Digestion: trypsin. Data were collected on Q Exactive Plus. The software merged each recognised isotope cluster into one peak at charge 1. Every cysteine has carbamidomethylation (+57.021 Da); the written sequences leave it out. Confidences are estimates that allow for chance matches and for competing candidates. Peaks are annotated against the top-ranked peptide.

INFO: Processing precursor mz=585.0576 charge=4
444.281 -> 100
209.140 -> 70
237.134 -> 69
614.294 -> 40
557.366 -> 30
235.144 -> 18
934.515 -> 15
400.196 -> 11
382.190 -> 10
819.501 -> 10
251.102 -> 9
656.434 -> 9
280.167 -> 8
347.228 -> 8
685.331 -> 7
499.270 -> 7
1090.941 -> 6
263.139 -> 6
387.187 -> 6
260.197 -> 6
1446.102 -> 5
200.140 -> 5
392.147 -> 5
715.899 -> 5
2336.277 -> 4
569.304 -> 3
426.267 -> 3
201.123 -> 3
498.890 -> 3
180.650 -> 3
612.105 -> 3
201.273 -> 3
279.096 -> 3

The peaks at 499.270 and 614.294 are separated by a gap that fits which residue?
The residue matching the gap of 115.024 is aspartate (D), residue mass 115.027.

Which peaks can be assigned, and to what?
y2	260.197
y3	347.228
y4	444.281
y5	557.366
y6	656.434
y7	819.501
b2	237.134
b3	400.196
b4	499.270
b5	614.294
b6	685.331
y4-H2O	426.267
b3-H2O	382.190
a2	209.140
internal-AK	200.140
internal-SI	201.123
internal-VY-CO	235.144
internal-DY-CO	251.102
internal-VY	263.139
internal-DY	279.096
internal-DEF	392.147

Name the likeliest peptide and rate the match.
HVYVDAKDEFAKDYVIPSIK
Assignment confidence: 0.99

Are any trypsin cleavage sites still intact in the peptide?
Missed cleavage count: 2; located after K7 and K12.

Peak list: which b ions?
b2, b3, b4, b5 and b6.

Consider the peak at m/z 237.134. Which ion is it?
The ion at m/z 237.134 is b2, corresponding to the first 2 residues (HV), charge 1+.